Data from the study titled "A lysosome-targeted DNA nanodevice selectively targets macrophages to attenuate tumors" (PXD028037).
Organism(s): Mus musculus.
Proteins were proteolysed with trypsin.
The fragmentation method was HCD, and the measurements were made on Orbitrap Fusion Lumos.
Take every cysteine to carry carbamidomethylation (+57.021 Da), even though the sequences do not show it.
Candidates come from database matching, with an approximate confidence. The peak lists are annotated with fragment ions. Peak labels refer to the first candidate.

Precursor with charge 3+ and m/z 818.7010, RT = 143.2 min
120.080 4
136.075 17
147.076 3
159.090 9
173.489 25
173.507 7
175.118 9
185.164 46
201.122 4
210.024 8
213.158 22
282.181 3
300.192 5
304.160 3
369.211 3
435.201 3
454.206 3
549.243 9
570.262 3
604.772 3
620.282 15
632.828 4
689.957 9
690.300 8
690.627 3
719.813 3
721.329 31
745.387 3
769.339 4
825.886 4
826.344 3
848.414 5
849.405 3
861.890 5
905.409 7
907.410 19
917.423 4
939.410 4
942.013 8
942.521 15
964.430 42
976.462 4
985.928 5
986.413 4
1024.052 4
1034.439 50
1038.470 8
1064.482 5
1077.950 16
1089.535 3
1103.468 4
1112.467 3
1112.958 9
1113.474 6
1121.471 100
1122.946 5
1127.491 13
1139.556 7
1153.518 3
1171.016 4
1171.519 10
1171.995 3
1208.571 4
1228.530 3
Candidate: unknown